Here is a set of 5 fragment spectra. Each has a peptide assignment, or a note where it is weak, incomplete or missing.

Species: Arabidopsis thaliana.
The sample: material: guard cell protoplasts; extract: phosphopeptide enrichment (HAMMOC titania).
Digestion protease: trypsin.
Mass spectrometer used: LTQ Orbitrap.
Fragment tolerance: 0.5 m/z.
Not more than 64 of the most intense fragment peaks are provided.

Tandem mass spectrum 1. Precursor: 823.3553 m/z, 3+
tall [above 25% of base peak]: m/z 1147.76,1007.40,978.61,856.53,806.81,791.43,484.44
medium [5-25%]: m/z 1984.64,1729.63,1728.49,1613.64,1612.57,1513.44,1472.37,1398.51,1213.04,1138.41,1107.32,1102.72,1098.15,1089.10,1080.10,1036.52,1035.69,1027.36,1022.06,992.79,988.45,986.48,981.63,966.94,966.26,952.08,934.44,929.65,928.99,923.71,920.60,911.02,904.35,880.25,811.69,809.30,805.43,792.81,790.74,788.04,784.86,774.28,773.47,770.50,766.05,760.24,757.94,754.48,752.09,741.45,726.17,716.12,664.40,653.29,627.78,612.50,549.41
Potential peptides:
1. LAAPSS[+79.9663]PFDDDSDDVDEQPLVR - 70%
2. LAAPS[+79.9663]SPFDDDSDDVDEQPLVR - 15%
Too few site-determining ions to place the modification firmly.
Marked peaks, assuming the first:
* 484.44 = y4
* 612.50 = y5 +Q
* 741.45 = y6 +E
* 856.53 = y7 +D
* 752.09 = y13 2+
* 809.30 = y14 2+ +D
* 1107.32 = y19 2+
* 1398.51 = b13
* 1513.44 = b14 +D
* 1612.57 = b15 +V
* 806.81 = b15 2+
* 928.99 = b17 2+ +DE
* 1984.64 = b18 +Q
* 1147.76 = b21 2+ +PLV
* 627.78 = y11-H2O 2+
* 880.25 = b17-H3PO4 2+
* 1089.10 = b20-H2O 2+
* 1138.41 = b21-H2O 2+
* 966.26 = b9 or y17-H3PO4 2+
* 1098.15 = b20 2+ or y19-H2O 2+
* 790.74 = precursor-H3PO4 3+
* 1613.64 = b15 13C

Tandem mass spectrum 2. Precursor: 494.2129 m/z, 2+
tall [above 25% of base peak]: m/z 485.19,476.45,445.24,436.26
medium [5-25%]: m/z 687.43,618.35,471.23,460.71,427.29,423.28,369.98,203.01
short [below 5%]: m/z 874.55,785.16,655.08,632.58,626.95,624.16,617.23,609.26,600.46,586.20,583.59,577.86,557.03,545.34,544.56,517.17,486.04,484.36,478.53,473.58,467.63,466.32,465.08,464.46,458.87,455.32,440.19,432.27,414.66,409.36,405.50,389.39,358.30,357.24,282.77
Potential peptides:
1. QLFQTS[+79.9663]PS - 95%
Formula: C40H63N10O17P; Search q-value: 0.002
Marked peaks:
* 203.01 = y2 +PS
* 369.98 = y3 +S[+79.9663]
* 471.23 = y4 +T
* 517.17 = b4
* 618.35 = b5 +T
* 785.16 = b6 +S[+79.9663]
* 687.43 = b6-H3PO4
* 445.24 = precursor-H3PO4 2+
* 485.19 = precursor-H2O 2+

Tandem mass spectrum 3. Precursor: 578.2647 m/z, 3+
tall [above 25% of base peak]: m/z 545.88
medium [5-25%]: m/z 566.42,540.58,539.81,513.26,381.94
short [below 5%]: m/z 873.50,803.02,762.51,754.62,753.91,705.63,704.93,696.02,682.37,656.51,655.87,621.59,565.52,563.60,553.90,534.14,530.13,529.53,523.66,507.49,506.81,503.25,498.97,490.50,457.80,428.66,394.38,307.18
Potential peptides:
1. KPVS[+79.9663]PSQS[+79.9663]PTGFGKR - 80%
2. KPVS[+79.9663]PS[+79.9663]QSPTGFGKR - 15%
Too few site-determining ions to place the modification firmly.
Marked peaks, assuming the first:
* 507.49 = y4
* 621.59 = y11 2+
* 704.93 = y12 2+ +S[+79.9663]
* 803.02 = y14 2+ +PV
* 696.02 = y12-H2O 2+
* 705.63 = y13-H3PO4 2+
* 753.91 = y14-H3PO4 2+
* 307.18 = b3-H2O
* 545.88 = precursor-H3PO4 3+

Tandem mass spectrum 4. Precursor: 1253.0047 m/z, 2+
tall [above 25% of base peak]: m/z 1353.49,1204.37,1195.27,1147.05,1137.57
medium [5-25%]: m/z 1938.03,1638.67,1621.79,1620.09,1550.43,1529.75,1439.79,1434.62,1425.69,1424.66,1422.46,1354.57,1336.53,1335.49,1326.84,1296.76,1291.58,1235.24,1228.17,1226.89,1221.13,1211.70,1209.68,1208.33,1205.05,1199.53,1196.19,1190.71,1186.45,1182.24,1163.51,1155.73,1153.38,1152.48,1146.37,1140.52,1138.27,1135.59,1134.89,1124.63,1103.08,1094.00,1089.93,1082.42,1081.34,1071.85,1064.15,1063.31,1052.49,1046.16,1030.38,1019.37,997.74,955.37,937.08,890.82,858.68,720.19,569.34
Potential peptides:
1. FAC[+57.0215]DC[+57.0215]NVTLAGPEDRTETGQS[+79.9663]P - 85%
2. FAC[+57.0215]DC[+57.0215]NVTLAGPEDRTET[+79.9663]GQSP - 10%
3. FAC[+57.0215]DC[+57.0215]NVTLAGPEDRT[+79.9663]ETGQSP - 5%
Too few site-determining ions to place the modification firmly.
Formula: C98H154N29O42PS2
Marked peaks, assuming the first:
* 569.34 = y5
* 955.37 = y8 +RTE
* 1199.53 = y10 +ED
* 1353.49 = y12 +GP
* 1424.66 = y13 +A
* 1638.67 = y15 +TL
* 1064.15 = y19 2+
* 1081.34 = b9
* 1152.48 = b10 +A
* 1019.37 = b18 2+
* 1052.49 = y9-H2O
* 1335.49 = y12-H2O
* 1439.79 = y14-H3PO4
* 1621.79 = y15-NH3
* 1134.89 = y20-H2O 2+
* 1063.31 = b9-H2O
* 1204.37 = precursor-H3PO4 2+
* 1082.42 = b9 13C
* 1153.38 = b10 13C
* 1354.57 = y12 13C
* 1425.69 = y13 13C

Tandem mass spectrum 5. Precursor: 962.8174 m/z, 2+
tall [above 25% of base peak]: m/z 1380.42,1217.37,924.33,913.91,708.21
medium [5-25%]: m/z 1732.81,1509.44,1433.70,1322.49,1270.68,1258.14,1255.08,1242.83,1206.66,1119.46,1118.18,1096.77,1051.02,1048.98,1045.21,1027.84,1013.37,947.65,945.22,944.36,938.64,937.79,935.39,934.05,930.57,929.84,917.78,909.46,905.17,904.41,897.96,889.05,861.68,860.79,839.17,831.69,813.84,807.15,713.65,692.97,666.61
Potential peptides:
1. TFDELS[+79.9663]DTEVYEDS[+79.9663]D - 55%
2. T[+79.9663]FDELSDTEVYEDS[+79.9663]D - 25%
3. TFDELSDT[+79.9663]EVYEDS[+79.9663]D - 10%
Too few site-determining ions to place the modification firmly.
Protein match: Eukaryotic peptide chain release factor subunit 1-2 (ERF1-2, Q9LPV8); Protein's organism: Arabidopsis thaliana
Marked peaks, assuming the first:
* 708.21 = y5
* 807.15 = y6 +V
* 1118.18 = b9
* 1217.37 = b10 +V
* 1380.42 = b11 +Y
* 1509.44 = b12 +E
* 1119.46 = b10-H3PO4
* 913.91 = precursor-H3PO4 2+